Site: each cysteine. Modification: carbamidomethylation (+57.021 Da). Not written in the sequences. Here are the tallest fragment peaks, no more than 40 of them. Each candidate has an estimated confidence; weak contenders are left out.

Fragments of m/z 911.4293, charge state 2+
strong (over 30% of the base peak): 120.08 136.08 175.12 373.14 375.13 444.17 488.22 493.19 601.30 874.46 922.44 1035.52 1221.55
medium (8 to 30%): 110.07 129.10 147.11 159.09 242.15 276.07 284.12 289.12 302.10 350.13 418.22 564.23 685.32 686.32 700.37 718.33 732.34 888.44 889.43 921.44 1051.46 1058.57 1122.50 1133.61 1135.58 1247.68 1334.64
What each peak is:
175.12 y1 +R
418.22 y3 +WG
718.33 y6 +GQD
1051.46 y9 +EGF
1122.50 y10 +A
1221.55 y11 +V
1334.64 y12 +I
276.07 b2 +[+27.9949]-SC
375.13 b3 +V
488.22 b4 +I
601.30 b5 +I
700.37 b6 +V
120.08 Imm-F
159.09 Imm-W
Leading candidate: [+27.9949]-SCVIIVAEGFGQDWGR 0.75; else S[+27.9949]CVIIVAEGFGQDWGR 0.15

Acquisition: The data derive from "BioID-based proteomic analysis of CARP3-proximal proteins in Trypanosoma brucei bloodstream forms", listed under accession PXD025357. Sample: Trypanosoma brucei. Conditions of this sample: material: cells; time: bloodstream form. The proteins had been digested by trypsin. MS instrument: Q Exactive. Processing: isotope clusters collapsed and converted to charge 1; other peaks left as measured.